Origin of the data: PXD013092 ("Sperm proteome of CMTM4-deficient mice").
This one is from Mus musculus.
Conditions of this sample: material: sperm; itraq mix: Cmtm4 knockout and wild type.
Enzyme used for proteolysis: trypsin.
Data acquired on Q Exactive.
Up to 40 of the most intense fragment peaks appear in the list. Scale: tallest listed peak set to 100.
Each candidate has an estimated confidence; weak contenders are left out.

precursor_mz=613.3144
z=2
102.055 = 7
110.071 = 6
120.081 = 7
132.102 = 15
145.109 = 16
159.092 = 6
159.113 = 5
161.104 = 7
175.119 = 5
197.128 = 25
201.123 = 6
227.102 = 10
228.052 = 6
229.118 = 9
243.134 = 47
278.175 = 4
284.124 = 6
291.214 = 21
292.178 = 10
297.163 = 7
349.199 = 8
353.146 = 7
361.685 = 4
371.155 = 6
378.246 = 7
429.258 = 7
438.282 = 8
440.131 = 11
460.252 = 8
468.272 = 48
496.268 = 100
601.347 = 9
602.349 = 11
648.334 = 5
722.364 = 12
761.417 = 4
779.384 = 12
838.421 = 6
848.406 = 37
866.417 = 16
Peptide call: (+144.10)-FGFPEGSVEL
Certainty: confident, 99%
Mods: an iTRAQ 4-plex tag on the N-terminus
Molecular formula: C55[13C]3H84N11[15N]O17
Theoretical neutral mass: 1224.6148 Da
Mass error: -0.5 ppm
Intensity explained: 68%
Backbone bonds with an ion: 7 of 9
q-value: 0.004
Protein: Small ribosomal subunit protein uS3 (Rps3, P62908)
Location: 77-86
Observed mass: 1224.614 Da
Specificity: one end was not made by the enzyme
Stretches of unproven order: P4-E5, V8-E9
Peak labels: 102.06 -> imm(E), 120.08 -> imm(F), 132.10 -> y1, 145.11 -> tag ion, 201.12 -> internal VE-CO, 227.10 -> internal PE, 229.12 -> internal VE, 243.13 -> y2-H2O, 284.12 -> internal PEG, 292.18 -> b1, 349.20 -> b2, 371.16 -> internal PEGS, 468.27 -> a3, 496.27 -> b3, 722.36 -> b5, 779.38 -> b6, 838.42 -> a7, 848.41 -> b7-H2O, 866.42 -> b7